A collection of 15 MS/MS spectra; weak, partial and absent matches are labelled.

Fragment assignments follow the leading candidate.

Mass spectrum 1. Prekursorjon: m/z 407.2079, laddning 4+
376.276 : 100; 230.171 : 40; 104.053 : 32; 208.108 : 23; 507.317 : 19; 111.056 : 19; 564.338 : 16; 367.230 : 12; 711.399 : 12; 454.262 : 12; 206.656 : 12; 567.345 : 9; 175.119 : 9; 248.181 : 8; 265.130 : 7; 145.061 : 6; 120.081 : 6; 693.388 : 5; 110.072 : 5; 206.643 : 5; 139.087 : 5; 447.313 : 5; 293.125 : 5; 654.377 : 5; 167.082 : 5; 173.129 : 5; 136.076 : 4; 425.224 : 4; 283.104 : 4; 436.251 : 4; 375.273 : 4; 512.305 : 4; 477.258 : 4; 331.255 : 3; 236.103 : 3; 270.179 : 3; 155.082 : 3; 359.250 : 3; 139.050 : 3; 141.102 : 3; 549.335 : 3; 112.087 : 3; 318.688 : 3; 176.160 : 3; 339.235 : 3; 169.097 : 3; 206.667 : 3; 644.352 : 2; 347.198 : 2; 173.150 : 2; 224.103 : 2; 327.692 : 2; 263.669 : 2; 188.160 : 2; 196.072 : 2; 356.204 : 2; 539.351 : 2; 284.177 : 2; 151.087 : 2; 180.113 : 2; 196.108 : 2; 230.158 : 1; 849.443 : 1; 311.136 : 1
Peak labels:
* 376.276 = y1+ +K(tmt)
* 507.317 = y2+ +M
* 564.338 = y3+ +G
* 367.230 = b1+ +(tmt)-H
* 454.262 = b2+ +S
* 567.345 = b3+ +L
* 284.177 = b3++
* 654.377 = b4+ +S
* 327.692 = b4++
* 711.399 = b5+ +G
* 356.204 = b5++
* 359.250 = y1-NH3+
* 436.251 = b2-H2O+
* 549.335 = b3-H2O+
* 318.688 = b4-H2O++
* 693.388 = b5-H2O+
* 347.198 = b5-H2O++
* 339.235 = a1+
* 539.351 = a3+
* 145.061 = internal-SG
* 155.082 = internal-PG
* 104.053 = M immonium
* 110.072 = H immonium
* 230.171 = cleaved tag
Call: (tmt)-HSLSGSS(ph)PGMK(tmt), probability 0.85; or (tmt)-HSLSGS(ph)SPGMK(tmt), probability 0.15
The doubt is over which residue is modified.
PTMs: a TMT 6/10/11-plex tag on the N-terminus, phosphorylation on S7 and a TMT 6/10/11-plex tag on K11 | Intensity explained: 62% | Residues whose order the peaks leave open: S6-P8

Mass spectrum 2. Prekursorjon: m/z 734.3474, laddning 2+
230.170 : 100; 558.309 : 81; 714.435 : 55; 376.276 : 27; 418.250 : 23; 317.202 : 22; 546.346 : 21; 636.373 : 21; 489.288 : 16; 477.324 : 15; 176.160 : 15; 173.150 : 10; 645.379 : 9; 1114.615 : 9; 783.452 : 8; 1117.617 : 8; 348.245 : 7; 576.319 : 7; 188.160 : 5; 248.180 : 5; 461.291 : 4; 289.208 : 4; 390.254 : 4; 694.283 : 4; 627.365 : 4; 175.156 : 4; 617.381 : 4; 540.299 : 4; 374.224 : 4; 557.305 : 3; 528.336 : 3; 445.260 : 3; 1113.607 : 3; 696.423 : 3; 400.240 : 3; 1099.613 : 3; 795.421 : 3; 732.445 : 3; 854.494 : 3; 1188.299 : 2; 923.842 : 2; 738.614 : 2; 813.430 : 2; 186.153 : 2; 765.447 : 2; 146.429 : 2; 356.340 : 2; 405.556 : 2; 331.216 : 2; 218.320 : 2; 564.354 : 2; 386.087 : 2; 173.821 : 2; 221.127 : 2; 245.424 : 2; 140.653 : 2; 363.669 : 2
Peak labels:
* 376.276 = y1+ +K(tmt)
* 477.324 = y2+ +T
* 317.202 = b1+ +(tmt)-S
* 418.250 = b2+ +T
* 489.288 = b3+ +A
* 546.346 = y3-H3PO4+
* 617.381 = y4-H3PO4+
* 714.435 = y5-H3PO4+
* 400.240 = b2-H2O+
* 558.309 = b4-H3PO4+
* 289.208 = a1+
* 390.254 = a2+
* 461.291 = a3+
* 230.170 = cleaved tag
Call: (tmt)-STAS(ph)PAS(ph)TK(tmt), probability 0.85; or (tmt)-STAS(ph)PAST(ph)K(tmt), probability 0.15
The doubt is over which residue is modified.
PTMs: a TMT 6/10/11-plex tag on the N-terminus, phosphorylation on S4, phosphorylation on S7 and a TMT 6/10/11-plex tag on K9 | Intensity explained: 67% | Residues whose order the peaks leave open: S4-S7

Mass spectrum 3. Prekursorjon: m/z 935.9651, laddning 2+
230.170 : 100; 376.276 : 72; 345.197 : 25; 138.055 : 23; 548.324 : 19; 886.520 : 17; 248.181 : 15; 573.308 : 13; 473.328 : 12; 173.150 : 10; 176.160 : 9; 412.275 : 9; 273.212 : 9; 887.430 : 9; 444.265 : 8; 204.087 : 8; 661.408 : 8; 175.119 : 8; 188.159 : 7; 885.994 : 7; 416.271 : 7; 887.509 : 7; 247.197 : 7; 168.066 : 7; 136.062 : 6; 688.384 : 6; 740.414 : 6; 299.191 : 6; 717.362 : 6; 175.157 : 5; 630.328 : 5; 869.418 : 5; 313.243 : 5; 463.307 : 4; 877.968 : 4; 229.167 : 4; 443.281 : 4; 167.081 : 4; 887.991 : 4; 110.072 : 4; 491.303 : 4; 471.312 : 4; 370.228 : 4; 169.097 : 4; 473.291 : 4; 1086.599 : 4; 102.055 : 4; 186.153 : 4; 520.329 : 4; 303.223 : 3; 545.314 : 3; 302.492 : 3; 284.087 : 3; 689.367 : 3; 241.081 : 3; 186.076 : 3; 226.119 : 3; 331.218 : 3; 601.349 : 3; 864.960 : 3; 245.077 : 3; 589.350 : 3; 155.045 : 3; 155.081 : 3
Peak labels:
* 376.276 = y1+ +K(tmt)
* 491.303 = y2+ +D
* 548.324 = y3+ +G
* 661.408 = y4+ +I
* 886.520 = y6+ +PQ
* 345.197 = b1+ +(tmt)-D
* 444.265 = b2+ +V
* 573.308 = b3+ +E
* 630.328 = b4+ +G
* 717.362 = b5+ +S
* 473.291 = y2-H2O+
* 887.430 = b7-H3PO4+
* 416.271 = a2+
* 545.314 = a3+
* 689.367 = a5+
* 102.055 = E immonium
* 230.170 = cleaved tag
* 887.509 = y6+ 13C
Call: (tmt)-DVEGSTS(ph)PQIGDK(tmt), probability 0.85; or (tmt)-DVEGST(ph)SPQIGDK(tmt), probability 0.15
The doubt is over which residue is modified.
PTMs: a TMT 6/10/11-plex tag on the N-terminus, phosphorylation on S7 and a TMT 6/10/11-plex tag on K13 | Intensity explained: 54% | Residues whose order the peaks leave open: T6-S7, P8-Q9

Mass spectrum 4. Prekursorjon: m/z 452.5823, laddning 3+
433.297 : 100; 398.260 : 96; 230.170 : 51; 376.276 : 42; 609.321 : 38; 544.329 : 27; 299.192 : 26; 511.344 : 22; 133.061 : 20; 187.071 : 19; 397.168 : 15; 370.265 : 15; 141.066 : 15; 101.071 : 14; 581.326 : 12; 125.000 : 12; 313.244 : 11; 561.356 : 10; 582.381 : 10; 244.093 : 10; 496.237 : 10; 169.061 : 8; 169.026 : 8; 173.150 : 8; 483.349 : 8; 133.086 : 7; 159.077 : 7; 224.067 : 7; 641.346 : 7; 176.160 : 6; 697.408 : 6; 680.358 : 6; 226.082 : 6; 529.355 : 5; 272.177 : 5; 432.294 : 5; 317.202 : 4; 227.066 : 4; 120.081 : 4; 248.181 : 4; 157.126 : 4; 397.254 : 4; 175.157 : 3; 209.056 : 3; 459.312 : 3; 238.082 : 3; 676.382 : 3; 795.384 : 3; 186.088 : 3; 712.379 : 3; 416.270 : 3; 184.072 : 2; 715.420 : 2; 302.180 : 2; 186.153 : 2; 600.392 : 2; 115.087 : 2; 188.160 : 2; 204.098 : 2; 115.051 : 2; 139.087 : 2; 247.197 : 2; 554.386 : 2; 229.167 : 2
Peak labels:
* 376.276 = y1+ +K(tmt)
* 433.297 = y2+ +G
* 561.356 = y3+ +Q
* 676.382 = y4+ +D
* 397.168 = b1+ +(tmt)-S(ph)
* 496.237 = b2+ +V
* 609.321 = b3+ +L
* 680.358 = b4+ +A
* 795.384 = b5+ +D
* 416.270 = y2-NH3+
* 544.329 = y3-NH3+
* 398.260 = b2-H3PO4+
* 511.344 = b3-H3PO4+
* 582.381 = b4-H3PO4+
* 697.408 = b5-H3PO4+
* 581.326 = a3+
* 159.077 = internal-AD-CO
* 186.088 = internal-QG
* 187.071 = internal-AD
* 244.093 = internal-DQ
* 101.071 = Q immonium
* 230.170 = cleaved tag
Call: (tmt)-S(ph)VLADQGK(tmt), probability 0.99
PTMs: a TMT 6/10/11-plex tag on the N-terminus, phosphorylation on S1 and a TMT 6/10/11-plex tag on K8 | Intensity explained: 67% | Residues whose order the peaks leave open: none

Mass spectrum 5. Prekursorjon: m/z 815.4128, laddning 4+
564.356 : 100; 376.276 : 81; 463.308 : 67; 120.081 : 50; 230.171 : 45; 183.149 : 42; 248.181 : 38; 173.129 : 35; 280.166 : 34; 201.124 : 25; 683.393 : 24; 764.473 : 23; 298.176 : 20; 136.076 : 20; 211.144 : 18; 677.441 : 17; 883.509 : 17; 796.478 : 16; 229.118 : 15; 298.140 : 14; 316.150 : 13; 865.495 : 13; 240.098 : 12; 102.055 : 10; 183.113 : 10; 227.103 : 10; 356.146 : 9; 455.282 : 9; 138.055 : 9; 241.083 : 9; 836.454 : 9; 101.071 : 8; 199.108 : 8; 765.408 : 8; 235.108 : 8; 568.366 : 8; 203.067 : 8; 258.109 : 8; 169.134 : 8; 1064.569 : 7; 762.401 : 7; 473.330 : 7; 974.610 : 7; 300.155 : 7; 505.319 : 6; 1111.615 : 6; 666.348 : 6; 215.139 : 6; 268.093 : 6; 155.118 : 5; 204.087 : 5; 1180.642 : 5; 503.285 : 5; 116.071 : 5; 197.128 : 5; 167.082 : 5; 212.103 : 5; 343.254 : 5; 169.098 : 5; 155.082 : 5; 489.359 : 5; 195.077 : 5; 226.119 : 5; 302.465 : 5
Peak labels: no assignments
Call: no confident match

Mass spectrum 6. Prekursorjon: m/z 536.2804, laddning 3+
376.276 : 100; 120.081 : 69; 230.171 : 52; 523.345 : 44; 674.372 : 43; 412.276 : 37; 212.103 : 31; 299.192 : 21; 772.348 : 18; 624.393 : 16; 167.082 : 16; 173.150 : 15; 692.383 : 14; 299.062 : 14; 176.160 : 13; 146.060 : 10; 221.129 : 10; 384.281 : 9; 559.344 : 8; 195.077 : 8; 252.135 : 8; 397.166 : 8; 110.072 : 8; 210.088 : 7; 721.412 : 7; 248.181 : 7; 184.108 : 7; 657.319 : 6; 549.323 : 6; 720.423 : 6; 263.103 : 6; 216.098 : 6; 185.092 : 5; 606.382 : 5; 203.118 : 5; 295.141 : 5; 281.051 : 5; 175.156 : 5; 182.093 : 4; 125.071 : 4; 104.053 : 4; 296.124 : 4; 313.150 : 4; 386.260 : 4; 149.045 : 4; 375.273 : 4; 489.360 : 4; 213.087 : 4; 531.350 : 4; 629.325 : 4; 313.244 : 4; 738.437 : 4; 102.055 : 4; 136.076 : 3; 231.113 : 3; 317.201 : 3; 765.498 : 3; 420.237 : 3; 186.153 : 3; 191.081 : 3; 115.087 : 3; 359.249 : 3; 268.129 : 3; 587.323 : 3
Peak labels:
* 376.276 = y1+ +K(tmt)
* 523.345 = y2+ +F
* 624.393 = y3+ +T
* 738.437 = y4+ +N
* 397.166 = b1+ +(tmt)-S(ph)
* 657.319 = b3+ +IF
* 772.348 = b4+ +D
* 359.249 = y1-NH3+
* 606.382 = y3-H2O+
* 720.423 = y4-H2O+
* 721.412 = y4-NH3+
* 412.276 = b2-H3PO4+
* 559.344 = b3-H3PO4+
* 674.372 = b4-H3PO4+
* 629.325 = a3+
* 184.108 = internal-PN-CO
* 185.092 = internal-DP-CO
* 212.103 = internal-PN
* 213.087 = internal-DP
* 216.098 = internal-NT
* 263.103 = internal-FD
* 295.141 = internal-PNT-H2O
* 313.150 = internal-PNT
* 120.081 = F immonium
* 230.171 = cleaved tag
Call: (tmt)-S(ph)IFDPNTFK(tmt), probability 0.99
PTMs: a TMT 6/10/11-plex tag on the N-terminus, phosphorylation on S1 and a TMT 6/10/11-plex tag on K9 | Intensity explained: 66% | Residues whose order the peaks leave open: I2-F3

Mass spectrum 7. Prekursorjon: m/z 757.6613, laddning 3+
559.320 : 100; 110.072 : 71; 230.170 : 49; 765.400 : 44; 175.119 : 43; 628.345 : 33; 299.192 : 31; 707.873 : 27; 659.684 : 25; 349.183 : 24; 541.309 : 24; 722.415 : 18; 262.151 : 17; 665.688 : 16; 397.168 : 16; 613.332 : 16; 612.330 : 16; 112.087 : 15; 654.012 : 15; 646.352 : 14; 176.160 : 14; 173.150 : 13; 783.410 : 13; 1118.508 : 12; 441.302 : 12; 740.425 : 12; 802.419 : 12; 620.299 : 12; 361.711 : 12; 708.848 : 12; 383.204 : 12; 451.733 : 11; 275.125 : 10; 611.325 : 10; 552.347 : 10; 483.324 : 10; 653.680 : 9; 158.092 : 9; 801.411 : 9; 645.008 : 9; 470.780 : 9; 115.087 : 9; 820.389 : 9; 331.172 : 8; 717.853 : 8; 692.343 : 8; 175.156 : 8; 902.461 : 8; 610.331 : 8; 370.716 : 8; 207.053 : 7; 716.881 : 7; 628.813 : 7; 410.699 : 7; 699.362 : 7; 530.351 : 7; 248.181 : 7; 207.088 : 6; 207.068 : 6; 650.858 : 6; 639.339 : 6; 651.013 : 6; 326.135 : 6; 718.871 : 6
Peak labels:
* 175.119 = y1+ +R
* 262.151 = y2+ +S
* 349.183 = y3+ +S
* 559.320 = y5+ +PI
* 483.324 = b2+ +(tmt)-PR
* 158.092 = y1-NH3+
* 331.172 = y3-H2O+
* 541.309 = y5-H2O+
* 628.345 = y6-H3PO4+
* 765.400 = y7-H3PO4+
* 383.204 = y7-H3PO4++
* 902.461 = y8-H3PO4+
* 451.733 = y8-H3PO4++
* 552.347 = b3-H3PO4+
* 820.389 = b5-H3PO4+
* 410.699 = b5-H3PO4++
* 275.125 = internal-HH
* 110.072 = H immonium
* 112.087 = R-NH3 immonium
* 230.170 = cleaved tag
Call: (tmt)-PRS(ph)TS(ph)PAGQHHS(ph)PISSR, probability 0.65; or (tmt)-PRST(ph)S(ph)PAGQHHS(ph)PISSR, probability 0.20; or (tmt)-PRS(ph)T(ph)SPAGQHHS(ph)PISSR, probability 0.10
The doubt is over which residue is modified.

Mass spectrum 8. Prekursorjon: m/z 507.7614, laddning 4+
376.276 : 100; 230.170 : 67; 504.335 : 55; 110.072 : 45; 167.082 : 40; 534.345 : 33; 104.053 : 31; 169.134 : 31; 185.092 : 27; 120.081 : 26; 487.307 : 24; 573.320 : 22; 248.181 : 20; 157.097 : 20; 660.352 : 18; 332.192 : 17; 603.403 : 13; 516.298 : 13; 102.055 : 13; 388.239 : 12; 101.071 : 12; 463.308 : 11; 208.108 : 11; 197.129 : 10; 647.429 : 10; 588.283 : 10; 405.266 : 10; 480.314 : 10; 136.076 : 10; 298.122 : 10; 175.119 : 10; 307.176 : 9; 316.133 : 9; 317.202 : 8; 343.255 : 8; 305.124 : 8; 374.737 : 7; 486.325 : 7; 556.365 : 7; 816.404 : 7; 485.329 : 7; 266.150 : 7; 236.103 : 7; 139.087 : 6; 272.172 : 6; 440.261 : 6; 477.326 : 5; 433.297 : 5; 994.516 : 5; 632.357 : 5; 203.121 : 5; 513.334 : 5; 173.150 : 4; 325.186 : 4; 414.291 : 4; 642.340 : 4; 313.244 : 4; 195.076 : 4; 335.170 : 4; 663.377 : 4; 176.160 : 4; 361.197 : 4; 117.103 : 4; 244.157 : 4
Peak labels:
* 376.276 = y1+ +K(tmt)
* 504.335 = y2+ +Q
* 603.403 = y3+ +V
* 317.202 = b1+ +(tmt)-S
* 388.239 = b2+ +A
* 516.298 = b3+ +Q
* 573.320 = b4+ +G
* 660.352 = b5+ +S
* 486.325 = y2-H2O+
* 487.307 = y2-NH3+
* 244.157 = y2-NH3++
* 642.340 = b5-H2O+
* 816.404 = b7-H3PO4+
* 632.357 = a5+
* 298.122 = internal-PSM-H2O
* 316.133 = internal-PSM
* 101.071 = Q immonium
* 104.053 = M immonium
* 230.170 = cleaved tag
Call: (tmt)-SAQGSSS(ph)PVPSMVQK(tmt), probability 0.70; or (tmt)-SAQGSS(ph)SPVPSMVQK(tmt), probability 0.15; or (tmt)-SAQGSSSPVPS(ph)MVQK(tmt), probability 0.10
The doubt is over which residue is modified.

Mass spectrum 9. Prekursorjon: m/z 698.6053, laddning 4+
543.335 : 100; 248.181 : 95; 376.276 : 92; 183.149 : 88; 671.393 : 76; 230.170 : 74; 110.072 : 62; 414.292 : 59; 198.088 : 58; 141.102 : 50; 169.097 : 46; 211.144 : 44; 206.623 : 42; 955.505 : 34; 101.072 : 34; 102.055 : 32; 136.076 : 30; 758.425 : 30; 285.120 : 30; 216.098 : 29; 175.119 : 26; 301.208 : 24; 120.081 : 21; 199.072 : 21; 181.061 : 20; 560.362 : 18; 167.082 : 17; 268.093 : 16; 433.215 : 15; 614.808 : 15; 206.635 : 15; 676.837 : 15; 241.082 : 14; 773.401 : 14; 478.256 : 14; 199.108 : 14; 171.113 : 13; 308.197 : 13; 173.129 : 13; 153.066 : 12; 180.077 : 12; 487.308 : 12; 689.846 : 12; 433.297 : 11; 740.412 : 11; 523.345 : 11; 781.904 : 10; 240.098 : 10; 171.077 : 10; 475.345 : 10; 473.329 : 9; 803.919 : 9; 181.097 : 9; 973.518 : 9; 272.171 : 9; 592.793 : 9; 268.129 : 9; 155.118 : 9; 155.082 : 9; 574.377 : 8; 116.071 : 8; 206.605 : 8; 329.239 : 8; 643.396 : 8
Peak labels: no assignments
Call: no peptide assigned

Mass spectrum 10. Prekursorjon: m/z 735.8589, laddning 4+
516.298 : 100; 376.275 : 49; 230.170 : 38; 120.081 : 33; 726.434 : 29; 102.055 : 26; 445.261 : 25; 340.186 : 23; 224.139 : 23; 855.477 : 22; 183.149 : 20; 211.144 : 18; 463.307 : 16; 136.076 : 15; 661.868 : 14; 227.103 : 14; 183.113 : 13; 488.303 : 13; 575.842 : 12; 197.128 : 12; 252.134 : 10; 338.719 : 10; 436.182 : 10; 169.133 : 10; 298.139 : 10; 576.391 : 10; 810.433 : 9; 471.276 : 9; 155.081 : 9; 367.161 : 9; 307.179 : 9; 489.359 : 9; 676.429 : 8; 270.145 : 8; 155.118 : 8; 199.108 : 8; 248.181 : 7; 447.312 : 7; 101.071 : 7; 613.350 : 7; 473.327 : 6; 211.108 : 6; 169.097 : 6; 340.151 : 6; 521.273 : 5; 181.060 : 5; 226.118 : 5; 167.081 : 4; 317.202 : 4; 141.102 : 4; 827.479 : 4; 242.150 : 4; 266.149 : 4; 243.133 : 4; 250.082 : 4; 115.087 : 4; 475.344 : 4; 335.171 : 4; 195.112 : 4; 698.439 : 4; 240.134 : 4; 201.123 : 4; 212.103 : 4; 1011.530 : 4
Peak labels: no assignments
Call: not identified

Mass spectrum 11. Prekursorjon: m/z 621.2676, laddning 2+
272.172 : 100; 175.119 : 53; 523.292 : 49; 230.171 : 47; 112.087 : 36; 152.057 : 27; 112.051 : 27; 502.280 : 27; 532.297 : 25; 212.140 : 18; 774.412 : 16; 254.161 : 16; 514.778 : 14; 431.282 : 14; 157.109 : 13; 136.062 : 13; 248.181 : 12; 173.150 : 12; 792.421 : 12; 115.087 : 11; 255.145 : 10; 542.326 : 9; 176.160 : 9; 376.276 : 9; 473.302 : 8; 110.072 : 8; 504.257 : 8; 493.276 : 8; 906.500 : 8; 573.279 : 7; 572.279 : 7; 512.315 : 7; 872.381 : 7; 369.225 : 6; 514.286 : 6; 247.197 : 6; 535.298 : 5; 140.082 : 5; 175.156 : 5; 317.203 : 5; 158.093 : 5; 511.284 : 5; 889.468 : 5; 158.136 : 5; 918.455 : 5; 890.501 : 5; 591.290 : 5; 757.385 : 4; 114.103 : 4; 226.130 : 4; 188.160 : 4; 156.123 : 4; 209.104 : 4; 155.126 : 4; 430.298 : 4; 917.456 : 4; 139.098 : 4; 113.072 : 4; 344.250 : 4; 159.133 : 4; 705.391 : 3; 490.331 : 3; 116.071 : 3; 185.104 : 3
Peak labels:
* 175.119 = y1+ +R
* 272.172 = y2+ +P
* 317.203 = b1+ +(tmt)-S
* 473.302 = b2+ +R
* 157.109 = y1-H2O+
* 158.093 = y1-NH3+
* 254.161 = y2-H2O+
* 255.145 = y2-NH3+
* 504.257 = y4-H3PO4+
* 542.326 = b3-H3PO4+
* 705.391 = b4-H3PO4+
* 872.381 = b5-H3PO4+
* 572.279 = p-H3PO4++
* 112.087 = R-NH3 immonium
* 230.171 = cleaved tag
Call: (tmt)-SRS(ph)YS(ph)PR, probability 0.85; or (tmt)-S(ph)RSYS(ph)PR, probability 0.10
The doubt is over which residue is modified.
PTMs: a TMT 6/10/11-plex tag on the N-terminus, phosphorylation on S3 and phosphorylation on S5 | Intensity explained: 42% | Residues whose order the peaks leave open: S3-S5

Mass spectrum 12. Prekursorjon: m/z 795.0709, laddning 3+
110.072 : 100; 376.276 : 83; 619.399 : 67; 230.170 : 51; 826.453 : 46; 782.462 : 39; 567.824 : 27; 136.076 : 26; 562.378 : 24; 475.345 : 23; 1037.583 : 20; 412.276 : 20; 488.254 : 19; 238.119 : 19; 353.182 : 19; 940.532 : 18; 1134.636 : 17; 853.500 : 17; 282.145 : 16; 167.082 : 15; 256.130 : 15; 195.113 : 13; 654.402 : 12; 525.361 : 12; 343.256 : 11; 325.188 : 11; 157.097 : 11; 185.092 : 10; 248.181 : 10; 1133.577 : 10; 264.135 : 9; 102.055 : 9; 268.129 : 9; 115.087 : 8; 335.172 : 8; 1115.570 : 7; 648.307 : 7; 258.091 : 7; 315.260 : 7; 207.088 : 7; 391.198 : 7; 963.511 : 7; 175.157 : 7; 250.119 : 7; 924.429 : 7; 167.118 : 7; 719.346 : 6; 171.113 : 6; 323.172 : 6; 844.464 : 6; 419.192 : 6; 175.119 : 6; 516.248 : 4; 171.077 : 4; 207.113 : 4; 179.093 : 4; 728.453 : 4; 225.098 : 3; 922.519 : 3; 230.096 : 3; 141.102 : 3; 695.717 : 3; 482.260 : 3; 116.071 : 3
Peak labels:
* 376.276 = y1+ +K(tmt)
* 475.345 = y2+ +V
* 562.378 = y3+ +S
* 619.399 = y4+ +G
* 782.462 = y5+ +Y
* 853.500 = y6+ +A
* 940.532 = y7+ +S
* 1037.583 = y8+ +P
* 1134.636 = y9+ +P
* 567.824 = y9++
* 343.256 = b1+ +(tmt)-L
* 924.429 = b6+
* 922.519 = y7-H2O+
* 412.276 = b2-H3PO4+
* 525.361 = b3-H3PO4+
* 654.402 = b4-H3PO4+
* 826.453 = b6-H3PO4+
* 963.511 = b7-H3PO4+
* 315.260 = a1+
* 482.260 = a2+
* 157.097 = internal-PS-CO
* 167.082 = internal-PS-H2O
* 167.118 = internal-PP-CO
* 185.092 = internal-PS
* 195.113 = internal-PP
* 207.088 = internal-HS-H2O
* 225.098 = internal-HS
* 238.119 = internal-PSA-H2O
* 256.130 = internal-PSA
* 264.135 = internal-PPS-H2O
* 282.145 = internal-PPS
* 353.182 = internal-PPSA
* 419.192 = internal-PSAY
* 516.248 = internal-PPSAY
* 102.055 = E immonium
* 110.072 = H immonium
* 136.076 = Y immonium
* 230.170 = cleaved tag
Call: (tmt)-LS(ph)LEGDHSTPPSAYGSVK(tmt), probability 0.99
PTMs: a TMT 6/10/11-plex tag on the N-terminus, phosphorylation on S2 and a TMT 6/10/11-plex tag on K18 | Intensity explained: 82% | Residues whose order the peaks leave open: S2-D6, H7-T9

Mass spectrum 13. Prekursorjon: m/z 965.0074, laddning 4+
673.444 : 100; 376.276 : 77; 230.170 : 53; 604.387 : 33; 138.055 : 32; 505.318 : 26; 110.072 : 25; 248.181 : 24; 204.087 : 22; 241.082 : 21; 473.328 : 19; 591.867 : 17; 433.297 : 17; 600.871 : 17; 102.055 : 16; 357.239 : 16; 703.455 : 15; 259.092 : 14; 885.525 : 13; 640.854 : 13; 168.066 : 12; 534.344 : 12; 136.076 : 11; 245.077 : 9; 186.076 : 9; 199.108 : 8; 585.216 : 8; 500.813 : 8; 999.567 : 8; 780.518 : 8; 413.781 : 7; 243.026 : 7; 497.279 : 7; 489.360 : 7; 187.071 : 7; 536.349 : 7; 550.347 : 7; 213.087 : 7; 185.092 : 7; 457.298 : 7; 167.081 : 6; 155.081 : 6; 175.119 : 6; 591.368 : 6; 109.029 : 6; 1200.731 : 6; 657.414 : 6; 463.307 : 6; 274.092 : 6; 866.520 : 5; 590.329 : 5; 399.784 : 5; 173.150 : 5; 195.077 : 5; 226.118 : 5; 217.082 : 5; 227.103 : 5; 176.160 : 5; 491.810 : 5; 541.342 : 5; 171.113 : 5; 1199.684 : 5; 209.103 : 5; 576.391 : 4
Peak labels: no assignments
Call: unidentified

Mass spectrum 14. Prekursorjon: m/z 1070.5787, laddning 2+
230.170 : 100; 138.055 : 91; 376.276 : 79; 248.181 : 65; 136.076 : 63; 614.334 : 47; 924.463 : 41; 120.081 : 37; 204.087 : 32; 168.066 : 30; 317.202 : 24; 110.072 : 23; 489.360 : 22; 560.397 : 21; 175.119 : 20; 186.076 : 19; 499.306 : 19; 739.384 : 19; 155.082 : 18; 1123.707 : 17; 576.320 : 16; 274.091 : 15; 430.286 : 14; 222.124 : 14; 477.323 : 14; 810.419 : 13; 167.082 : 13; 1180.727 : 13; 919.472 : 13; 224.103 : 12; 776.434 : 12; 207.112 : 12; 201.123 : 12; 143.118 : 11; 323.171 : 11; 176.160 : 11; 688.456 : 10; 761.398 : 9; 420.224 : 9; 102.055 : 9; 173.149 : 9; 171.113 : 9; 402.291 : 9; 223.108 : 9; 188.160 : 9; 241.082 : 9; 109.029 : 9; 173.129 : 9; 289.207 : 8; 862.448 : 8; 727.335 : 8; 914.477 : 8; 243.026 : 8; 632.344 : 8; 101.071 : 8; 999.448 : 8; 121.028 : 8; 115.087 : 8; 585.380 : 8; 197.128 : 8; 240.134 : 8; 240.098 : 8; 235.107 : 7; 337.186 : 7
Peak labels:
* 376.276 = y1+ +K(tmt)
* 489.360 = y2+ +L
* 560.397 = y3+ +A
* 688.456 = y4+ +Q
* 1123.707 = y8+
* 1180.727 = y9+ +G
* 317.202 = b1+ +(tmt)-S
* 430.286 = b2+ +L
* 499.306 = b3-H3PO4+
* 614.334 = b4-H3PO4+
* 761.398 = b5-H3PO4+
* 862.448 = b6-H3PO4+
* 919.472 = b7-H3PO4+
* 289.207 = a1+
* 402.291 = a2+
* 323.171 = internal-PPQ
* 101.071 = Q immonium
* 120.081 = F immonium
* 230.170 = cleaved tag
Call: (tmt)-SLS(ph)DFTGPPQLQALK(tmt), probability 0.95; or (tmt)-SLSDFT(ph)GPPQLQALK(tmt), probability 0.05
The doubt is over which residue is modified.
PTMs: a TMT 6/10/11-plex tag on the N-terminus, phosphorylation on S3 and a TMT 6/10/11-plex tag on K15 | Intensity explained: 38% | Residues whose order the peaks leave open: S3-T6, P8-L11

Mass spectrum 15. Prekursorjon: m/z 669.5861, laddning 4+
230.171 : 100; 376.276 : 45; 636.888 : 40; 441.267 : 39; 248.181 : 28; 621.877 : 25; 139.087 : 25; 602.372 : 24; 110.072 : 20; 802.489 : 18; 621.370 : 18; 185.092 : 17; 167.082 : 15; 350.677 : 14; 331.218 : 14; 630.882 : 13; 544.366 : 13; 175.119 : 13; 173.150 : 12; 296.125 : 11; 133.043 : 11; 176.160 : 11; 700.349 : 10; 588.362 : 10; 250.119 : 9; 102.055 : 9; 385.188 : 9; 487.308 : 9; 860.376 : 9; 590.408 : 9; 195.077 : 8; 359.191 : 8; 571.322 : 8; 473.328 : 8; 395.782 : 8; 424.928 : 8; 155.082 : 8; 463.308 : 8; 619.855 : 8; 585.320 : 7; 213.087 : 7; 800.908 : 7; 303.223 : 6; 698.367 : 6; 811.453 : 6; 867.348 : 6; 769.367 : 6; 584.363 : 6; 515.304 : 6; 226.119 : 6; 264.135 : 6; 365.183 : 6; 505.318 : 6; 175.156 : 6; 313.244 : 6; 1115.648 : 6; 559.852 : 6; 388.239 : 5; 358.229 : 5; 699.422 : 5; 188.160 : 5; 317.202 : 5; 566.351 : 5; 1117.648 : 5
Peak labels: no assignments
Call: not identified

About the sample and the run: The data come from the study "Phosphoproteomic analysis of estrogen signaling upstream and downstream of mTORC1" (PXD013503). The sample is from Homo sapiens. Spectra from Q Exactive.